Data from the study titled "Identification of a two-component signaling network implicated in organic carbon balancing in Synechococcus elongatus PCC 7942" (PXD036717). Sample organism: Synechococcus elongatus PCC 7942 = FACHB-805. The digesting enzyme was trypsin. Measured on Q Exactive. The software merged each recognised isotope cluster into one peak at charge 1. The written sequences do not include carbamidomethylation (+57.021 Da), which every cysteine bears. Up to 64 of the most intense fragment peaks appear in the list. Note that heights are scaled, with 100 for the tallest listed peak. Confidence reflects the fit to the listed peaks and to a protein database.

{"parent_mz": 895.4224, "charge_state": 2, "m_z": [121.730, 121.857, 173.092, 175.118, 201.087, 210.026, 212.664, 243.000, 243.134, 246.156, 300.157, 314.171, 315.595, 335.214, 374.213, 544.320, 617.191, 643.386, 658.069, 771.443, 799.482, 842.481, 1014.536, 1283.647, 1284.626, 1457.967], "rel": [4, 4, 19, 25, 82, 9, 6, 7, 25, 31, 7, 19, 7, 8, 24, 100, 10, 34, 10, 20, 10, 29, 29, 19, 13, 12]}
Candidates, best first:
1. AEIEGEM[Oxidation]GDAQVGLQAR - almost certain, 99%
Modifications: oxidation on M7 | Formula: C72H120N22O29S | Monoisotopic mass: 1788.8312 Da | Mass error: -0.5 ppm | Protein match: Protein RecA (recA, Q31RD9) | Species: Synechococcus elongatus | Observed mass: 1788.830 Da | Stretches of unproven order: A1-E2, E4-M7, G8-D9, G13-L14
Ions assigned:
a2 173.092
y1 175.118
b2 201.087
internal-EI 243.134
y2 246.156
internal-IEG 300.157
b3 314.171
y3 374.213
y5 544.320
y6 643.386
y7 771.443
y8 842.481
y10 1014.536